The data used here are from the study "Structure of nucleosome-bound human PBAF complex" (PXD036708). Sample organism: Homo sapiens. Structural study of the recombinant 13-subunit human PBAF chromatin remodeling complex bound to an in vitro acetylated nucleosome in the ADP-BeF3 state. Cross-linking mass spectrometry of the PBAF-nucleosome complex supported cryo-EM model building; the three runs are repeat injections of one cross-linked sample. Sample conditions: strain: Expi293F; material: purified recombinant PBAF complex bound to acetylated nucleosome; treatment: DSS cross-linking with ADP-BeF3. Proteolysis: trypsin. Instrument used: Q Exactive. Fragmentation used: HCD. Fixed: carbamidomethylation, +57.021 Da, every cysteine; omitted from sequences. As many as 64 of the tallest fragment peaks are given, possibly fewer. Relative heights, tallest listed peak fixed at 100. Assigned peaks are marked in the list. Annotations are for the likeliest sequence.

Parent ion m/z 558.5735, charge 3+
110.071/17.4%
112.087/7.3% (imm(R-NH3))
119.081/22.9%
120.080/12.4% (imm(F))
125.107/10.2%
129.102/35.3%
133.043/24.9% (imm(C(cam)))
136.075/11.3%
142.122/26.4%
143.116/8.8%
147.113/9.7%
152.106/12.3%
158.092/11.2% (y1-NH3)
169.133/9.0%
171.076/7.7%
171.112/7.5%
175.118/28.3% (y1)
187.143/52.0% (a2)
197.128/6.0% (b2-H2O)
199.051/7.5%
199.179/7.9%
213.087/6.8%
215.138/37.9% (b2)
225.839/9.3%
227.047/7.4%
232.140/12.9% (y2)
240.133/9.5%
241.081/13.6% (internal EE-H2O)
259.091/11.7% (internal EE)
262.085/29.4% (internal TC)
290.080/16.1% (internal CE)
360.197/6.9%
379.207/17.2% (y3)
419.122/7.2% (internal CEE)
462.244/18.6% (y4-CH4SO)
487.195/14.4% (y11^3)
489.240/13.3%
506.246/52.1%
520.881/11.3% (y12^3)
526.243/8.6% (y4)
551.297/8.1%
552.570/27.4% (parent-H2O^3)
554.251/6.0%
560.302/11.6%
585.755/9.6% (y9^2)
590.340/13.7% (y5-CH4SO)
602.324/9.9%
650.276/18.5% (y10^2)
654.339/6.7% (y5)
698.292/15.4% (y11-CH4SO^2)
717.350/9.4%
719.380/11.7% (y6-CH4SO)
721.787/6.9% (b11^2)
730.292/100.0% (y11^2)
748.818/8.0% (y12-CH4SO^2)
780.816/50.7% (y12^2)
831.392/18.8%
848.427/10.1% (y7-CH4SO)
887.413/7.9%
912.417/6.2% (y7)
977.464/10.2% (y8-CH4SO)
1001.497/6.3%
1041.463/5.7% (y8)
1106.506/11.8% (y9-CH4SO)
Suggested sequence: LTCEEEEEKM[Oxidation]FGR (confident, 99%)
Modified residues: oxidation on M10
Formula: C68H108N18O27S2
Calculated monoisotopic mass: 1672.7073 Da
Bond coverage: 11 of 12
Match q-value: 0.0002
Source protein: SWI/SNF-related matrix-associated actin-dependent regulator of chromatin subfamily A member 4 (SMARCA4, P51532)
Location: 1357-1369
Observed mass: 1672.699 Da
Order taken from the database: none
Likely interfering peptide: LGINDIEGQR/2 at m/z 557.79, with b2 = 171.112 | y3 = 360.197 | y4 = 489.240 | y5 = 602.324 | y6 = 717.350 | y7 = 831.392 | y9 = 1001.497